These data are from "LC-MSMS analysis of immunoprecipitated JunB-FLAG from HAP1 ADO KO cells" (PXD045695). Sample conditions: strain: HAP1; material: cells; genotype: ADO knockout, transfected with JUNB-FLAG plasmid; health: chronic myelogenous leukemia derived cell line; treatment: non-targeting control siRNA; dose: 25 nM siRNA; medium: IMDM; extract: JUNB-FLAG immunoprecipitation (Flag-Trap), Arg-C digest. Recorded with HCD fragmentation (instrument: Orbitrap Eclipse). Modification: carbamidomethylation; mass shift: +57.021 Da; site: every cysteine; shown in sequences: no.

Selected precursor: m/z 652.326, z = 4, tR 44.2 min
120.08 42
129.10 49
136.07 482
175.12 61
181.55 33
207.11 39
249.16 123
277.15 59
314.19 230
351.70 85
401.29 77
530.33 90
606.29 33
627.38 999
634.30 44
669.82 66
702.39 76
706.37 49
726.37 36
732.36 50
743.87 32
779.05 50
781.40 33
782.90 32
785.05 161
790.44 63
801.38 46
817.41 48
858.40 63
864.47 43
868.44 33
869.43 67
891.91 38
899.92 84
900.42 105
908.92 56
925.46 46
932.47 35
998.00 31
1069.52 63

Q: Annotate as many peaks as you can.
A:
* 175.12 = y1
* 401.29 = y3
* 530.33 = y4
* 627.38 = y5
* 314.19 = y5++
* 790.44 = y6
* 277.15 = b2
* 706.37 = b6
* 869.43 = b7
* 743.87 = b12++
* 801.38 = b13++
* 858.40 = b14++
* 908.92 = b15++
* 606.29 = b15+++
* 899.92 = b15-H2O++
* 900.42 = b15-NH3++
* 249.16 = a2
* 136.07 = imm(Y)

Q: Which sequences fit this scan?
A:
1) LYTEKAYKTEMQDNTYPEILR 0.99

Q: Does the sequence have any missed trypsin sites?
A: The sequence shows 2: after K5 and K8.

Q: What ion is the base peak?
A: The ion y5 gives the peak at m/z 627.38; it corresponds to the last 5 residues (PEILR), charge 1+.

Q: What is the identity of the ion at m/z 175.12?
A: It is y1 at m/z 175.12: the last residue (R), charge 1+.